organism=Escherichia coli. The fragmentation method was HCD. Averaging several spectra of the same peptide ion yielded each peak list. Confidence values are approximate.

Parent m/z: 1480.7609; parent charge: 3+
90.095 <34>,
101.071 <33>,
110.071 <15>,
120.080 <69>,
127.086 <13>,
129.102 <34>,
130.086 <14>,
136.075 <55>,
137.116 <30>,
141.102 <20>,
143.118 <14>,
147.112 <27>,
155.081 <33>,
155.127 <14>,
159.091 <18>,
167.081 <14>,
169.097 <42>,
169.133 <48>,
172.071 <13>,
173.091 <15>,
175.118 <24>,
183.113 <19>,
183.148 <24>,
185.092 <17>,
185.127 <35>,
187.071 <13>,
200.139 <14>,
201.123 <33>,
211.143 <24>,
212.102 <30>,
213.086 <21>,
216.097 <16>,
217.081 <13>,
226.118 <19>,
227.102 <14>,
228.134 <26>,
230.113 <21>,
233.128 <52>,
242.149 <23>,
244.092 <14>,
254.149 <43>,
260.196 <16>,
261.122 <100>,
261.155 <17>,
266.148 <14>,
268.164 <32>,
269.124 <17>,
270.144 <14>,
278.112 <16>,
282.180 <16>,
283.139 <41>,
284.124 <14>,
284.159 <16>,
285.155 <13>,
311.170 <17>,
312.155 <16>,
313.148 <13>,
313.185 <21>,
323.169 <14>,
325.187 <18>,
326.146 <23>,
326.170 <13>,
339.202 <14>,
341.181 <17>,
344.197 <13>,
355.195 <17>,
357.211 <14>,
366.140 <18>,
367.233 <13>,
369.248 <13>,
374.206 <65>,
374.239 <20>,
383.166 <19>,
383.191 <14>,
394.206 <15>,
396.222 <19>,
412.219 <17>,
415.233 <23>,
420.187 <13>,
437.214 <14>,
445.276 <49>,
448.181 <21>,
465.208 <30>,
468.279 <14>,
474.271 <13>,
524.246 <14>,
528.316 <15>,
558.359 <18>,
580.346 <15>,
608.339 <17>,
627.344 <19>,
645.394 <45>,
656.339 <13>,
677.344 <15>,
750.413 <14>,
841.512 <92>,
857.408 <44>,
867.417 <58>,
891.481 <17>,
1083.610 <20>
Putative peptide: GNFDLEGLERGIEEVGPNNVPYIVATITSNSAGGQPVSLANLK - tentative, 60%; anything else - tentative, 40%
Peak labels: y1 (147.11), y2 (260.20), y3 (374.24), y4 (445.28), y5 (558.36), y6 (645.39), y8 (841.51), y11 (1083.61), b2 (172.07), y1-H2O (129.10), y1-NH3 (130.09), y3-NH3 (357.21), imm(Q) (101.07), imm(F) (120.08), imm(Y) (136.08)